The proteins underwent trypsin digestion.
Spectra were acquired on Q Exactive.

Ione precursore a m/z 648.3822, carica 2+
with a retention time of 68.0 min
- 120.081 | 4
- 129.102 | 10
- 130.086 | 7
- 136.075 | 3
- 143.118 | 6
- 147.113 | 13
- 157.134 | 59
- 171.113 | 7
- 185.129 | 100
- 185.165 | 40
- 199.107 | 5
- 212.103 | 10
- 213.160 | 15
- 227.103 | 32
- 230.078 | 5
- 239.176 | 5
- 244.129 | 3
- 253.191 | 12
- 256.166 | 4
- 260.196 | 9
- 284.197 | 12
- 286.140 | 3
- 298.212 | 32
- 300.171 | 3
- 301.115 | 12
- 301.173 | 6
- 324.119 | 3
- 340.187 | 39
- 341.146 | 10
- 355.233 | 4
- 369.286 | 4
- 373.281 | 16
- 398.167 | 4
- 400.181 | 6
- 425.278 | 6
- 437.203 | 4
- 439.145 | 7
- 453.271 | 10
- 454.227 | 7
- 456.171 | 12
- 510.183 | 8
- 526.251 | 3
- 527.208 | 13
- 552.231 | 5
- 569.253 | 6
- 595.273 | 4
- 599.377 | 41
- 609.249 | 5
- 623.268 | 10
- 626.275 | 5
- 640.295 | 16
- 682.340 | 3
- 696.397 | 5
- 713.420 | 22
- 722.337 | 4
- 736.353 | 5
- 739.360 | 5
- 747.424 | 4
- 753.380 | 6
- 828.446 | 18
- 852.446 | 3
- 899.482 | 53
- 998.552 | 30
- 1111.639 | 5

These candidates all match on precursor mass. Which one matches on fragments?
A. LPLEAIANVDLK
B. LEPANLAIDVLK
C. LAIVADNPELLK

C, sequence LAIVADNPELLK.

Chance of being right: 99%
Ions assigned:
y_1-H2O 129.10
y_1-NH3 130.09
internal-VA-CO 143.12
y_1 147.11
a_2 157.13
internal-VA 171.11
b_2 185.13
internal-IV-CO 185.17
internal-PE-CO 199.11
internal-NP 212.10
internal-IV 213.16
internal-PE 227.10
internal-DN 230.08
y_2 260.20
internal-AIV 284.20
internal-VAD 286.14
b_3 298.21
internal-ADN 301.12
internal-PEL 340.19
internal-NPE 341.15
internal-AIVA 355.23
y_3 373.28
internal-ADNP 398.17
internal-VADN 400.18
internal-PELL 453.27
internal-NPEL 454.23
internal-DNPE 456.17
y_5 599.38
y_6-NH3 696.40
y_6 713.42
y_7 828.45
y_8 899.48
y_9 998.55
y_10 1111.64